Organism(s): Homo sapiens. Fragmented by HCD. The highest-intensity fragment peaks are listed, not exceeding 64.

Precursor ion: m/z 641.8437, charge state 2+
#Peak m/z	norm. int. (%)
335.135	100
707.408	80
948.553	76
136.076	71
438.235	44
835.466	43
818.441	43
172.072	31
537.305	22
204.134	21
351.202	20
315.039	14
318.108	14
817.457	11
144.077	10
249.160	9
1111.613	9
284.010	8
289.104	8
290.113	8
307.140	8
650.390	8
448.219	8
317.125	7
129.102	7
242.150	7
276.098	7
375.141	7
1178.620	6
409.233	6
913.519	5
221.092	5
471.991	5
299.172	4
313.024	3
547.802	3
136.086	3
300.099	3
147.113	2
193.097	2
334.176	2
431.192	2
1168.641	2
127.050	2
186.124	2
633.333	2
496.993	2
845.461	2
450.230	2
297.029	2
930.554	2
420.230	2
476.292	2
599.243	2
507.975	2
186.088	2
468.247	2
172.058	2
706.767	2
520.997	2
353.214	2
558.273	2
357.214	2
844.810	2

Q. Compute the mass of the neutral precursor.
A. 1281.673 Da, obtained as 2 × (m/z − 1.00728).

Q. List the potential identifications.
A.
#1 NGYLQGLVSFGK (secure)

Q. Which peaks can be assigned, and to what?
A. 129.10 [y1-H2O+]; 136.08 [Imm-Y]; 144.08 [a2+]; 147.11 [y1+]; 172.07 [b2+]; 186.09 [int QG]; 186.12 [y2-H2O+]; 193.10 [int GY-CO]; 204.13 [y2+]; 221.09 [int GY]; 242.15 [int LQ]; 299.17 [int LQG]; 307.14 [a3+]; 317.13 [b3-H2O+]; 318.11 [b3-NH3+]; 334.18 [y3-NH3+]; 335.14 [b3+]; 351.20 [y3+]; 357.21 [int GLVS]; 409.23 [y8-H2O++]; 431.19 [b4-NH3+]; 438.24 [y4+]; 448.22 [b4+]; 537.31 [y5+]; 547.80 [y10-NH3++]; 558.27 [b5-H2O+]; 633.33 [parent-NH3++]; 650.39 [y6+]; 707.41 [y7+]; 817.46 [y8-H2O+]; 818.44 [y8-NH3+]; 835.47 [y8+]; 948.55 [y9+]; 1111.61 [y10+]; 1168.64 [y11+]

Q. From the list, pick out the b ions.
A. b2, b3 and b4.

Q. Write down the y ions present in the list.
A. y1, y2, y3, y4, y5, y6, y7, y8, y9, y10 and y11.